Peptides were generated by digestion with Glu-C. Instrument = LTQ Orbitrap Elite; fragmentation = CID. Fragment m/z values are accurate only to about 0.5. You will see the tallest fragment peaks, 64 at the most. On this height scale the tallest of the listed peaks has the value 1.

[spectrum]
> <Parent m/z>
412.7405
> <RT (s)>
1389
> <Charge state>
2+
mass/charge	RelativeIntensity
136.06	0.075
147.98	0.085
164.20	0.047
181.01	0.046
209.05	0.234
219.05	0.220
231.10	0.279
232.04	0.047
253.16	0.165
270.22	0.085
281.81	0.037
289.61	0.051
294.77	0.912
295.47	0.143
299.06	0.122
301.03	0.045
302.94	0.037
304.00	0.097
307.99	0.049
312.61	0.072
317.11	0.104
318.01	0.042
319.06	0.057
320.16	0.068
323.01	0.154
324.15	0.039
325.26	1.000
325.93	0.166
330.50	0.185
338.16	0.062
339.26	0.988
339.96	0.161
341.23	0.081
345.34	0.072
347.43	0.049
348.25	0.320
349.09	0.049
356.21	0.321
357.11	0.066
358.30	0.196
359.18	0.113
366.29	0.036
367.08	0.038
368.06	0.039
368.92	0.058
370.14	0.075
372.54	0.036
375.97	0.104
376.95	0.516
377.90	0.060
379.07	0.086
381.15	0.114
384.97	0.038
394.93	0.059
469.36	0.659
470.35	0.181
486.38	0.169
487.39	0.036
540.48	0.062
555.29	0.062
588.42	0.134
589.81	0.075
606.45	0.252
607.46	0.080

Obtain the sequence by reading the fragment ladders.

Precursor at m/z 412.7405 and 2+, hence neutral mass 823.466 Da.

y fragments, read from the C-terminus, starting with one water and one proton (19.018):
y1 147.98: +128.96 = E
y2 219.05: +71.07 = A
y3 356.21: +137.16 = H
y5 555.29: +199.08 = maybe A + K/Q; order not shown
Intact peptide (MH+) less the final y ion: 269.18 = maybe L/I + R; order not shown

b ladder, starting at 1.007 for a proton, read from the N-terminus:
b2 270.22: +269.21 = maybe L/I + R; order not shown
b3 341.23: +71.01 = A
b4 469.36: +128.13 = K/Q
b5 606.45: +137.09 = H
The last b ion falls 200.01 short of MH+ minus water, which corresponds to maybe A + E, or L/I + S, or T + V; order not shown

The steps fix {269.21}A(K/Q)HAE, where a mass stands for residues that they leave open.

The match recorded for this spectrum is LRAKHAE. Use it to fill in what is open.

- LR: calculated 269.185, observed 269.21
Its calculated mass is 823.466 Da, and the precursor gives 823.466.

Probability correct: 0.98
Matched peaks:
147.98,y1
219.05,y2
356.21,y3
555.29,y5
270.22,b2
341.23,b3
469.36,b4
606.45,b5
338.16,y3-H2O
253.16,b2-NH3
588.42,b5-H2O
357.11,y3 iso1
470.35,b4 iso1
607.46,b5 iso1